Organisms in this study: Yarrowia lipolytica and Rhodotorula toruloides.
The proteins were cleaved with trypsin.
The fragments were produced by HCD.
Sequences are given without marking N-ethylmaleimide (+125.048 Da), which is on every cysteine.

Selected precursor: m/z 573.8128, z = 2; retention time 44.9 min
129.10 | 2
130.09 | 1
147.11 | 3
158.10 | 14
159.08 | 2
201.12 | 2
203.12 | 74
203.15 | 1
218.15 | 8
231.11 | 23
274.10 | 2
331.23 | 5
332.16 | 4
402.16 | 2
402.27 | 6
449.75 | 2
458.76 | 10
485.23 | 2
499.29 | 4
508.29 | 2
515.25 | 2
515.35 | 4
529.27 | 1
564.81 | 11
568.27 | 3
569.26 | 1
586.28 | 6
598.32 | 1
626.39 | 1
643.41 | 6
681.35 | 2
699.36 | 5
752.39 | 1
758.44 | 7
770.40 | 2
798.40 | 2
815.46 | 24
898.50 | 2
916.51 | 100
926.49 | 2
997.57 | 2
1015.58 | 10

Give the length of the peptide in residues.
Residues: 11.

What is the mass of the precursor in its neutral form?
It comes to 1145.611 Da, via (m/z − 1.00728) × 2.

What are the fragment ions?
147.11 is y1, 218.15 is y2, 331.23 is y3, 402.27 is y4, 515.35 is y5, 643.41 is y6, 758.44 is y7, 815.46 is y8, 916.51 is y9, 458.76 is y9++, 1015.58 is y10, 508.29 is y10++, 231.11 is b2, 332.16 is b3, 129.10 is y1-H2O, 130.09 is y1-NH3, 201.12 is y2-NH3, 626.39 is y6-NH3, 898.50 is y9-H2O, 449.75 is y9-H2O++, 997.57 is y10-H2O, 499.29 is y10-H2O++, 203.12 is a2, 564.81 is precursor-H2O++, 159.08 is int TG, 274.10 is int TGD, 402.16 is int TGDQ

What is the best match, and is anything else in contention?
MVTGDQLAIAK [confident, 99%]

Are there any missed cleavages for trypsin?
No, none.

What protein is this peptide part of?
Plasma membrane ATPase (Rt10032_c17g5871, A0A511KQR0, Rhodotorula toruloides), residues 589 to 599; number of other genes with the same peptide: 2.